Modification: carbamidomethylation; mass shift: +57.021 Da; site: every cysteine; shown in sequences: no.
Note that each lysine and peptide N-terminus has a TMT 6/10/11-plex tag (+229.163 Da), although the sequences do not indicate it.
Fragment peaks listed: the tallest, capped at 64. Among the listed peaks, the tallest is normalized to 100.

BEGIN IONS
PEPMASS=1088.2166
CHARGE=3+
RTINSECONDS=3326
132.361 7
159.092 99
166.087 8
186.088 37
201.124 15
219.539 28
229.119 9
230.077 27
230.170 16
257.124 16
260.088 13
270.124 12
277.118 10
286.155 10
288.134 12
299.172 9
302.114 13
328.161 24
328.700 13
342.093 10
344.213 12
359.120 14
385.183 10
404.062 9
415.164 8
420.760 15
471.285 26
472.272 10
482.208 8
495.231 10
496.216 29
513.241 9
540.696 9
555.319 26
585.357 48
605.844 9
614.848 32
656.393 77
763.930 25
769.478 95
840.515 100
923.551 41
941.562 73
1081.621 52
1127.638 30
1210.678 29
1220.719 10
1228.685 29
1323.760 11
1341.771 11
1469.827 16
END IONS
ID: NQLALATWTIQGAANALSGDVWDIDNEF (highly likely)
Mods: only the fixed ones
Monoisotopic mass: 3261.6145 Da
Precursor error: +4.1 ppm
Share of listed intensity explained: 73%
Bonds covered: 12 of 27
Protein match: Transferrin receptor protein 1 (TFRC, P02786)
Residues: 733-760
Species: Homo sapiens
Neutral mass: 3261.628 Da
Stretches of unproven order: G12-E27
Assignments:
| m/z | ion |
|---|---|
| 159.092 | Imm-W |
| 166.087 | y1 |
| 186.088 | int(QG) |
| 201.124 | int(LS) |
| 229.119 | int(DI) |
| 230.077 | int(DN) |
| 230.170 | tag ion |
| 257.124 | int(QGA) |
| 260.088 | int(SGD) |
| 270.124 | int(TW-H2O) |
| 277.118 | y2-H2O |
| 286.155 | int(VW) |
| 288.134 | int(TW) |
| 299.172 | int(IQG) |
| 302.114 | int(WD) |
| 328.161 | int(QGAA) |
| 344.213 | b1 |
| 359.120 | int(DNE) |
| 472.272 | b2 |
| 585.357 | b3 |
| 656.393 | b4 |
| 769.478 | b5 |
| 840.515 | b6 |
| 923.551 | b7-H2O |
| 941.562 | b7 |
| 1127.638 | b8 |
| 1210.678 | b9-H2O |
| 1228.685 | b9 |
| 1323.760 | b10-H2O |
| 1341.771 | b10 |
| 1469.827 | b11 |

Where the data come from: The sample originates from Homo sapiens. The digesting enzyme was trypsin. Fragmentation was carried out by HCD.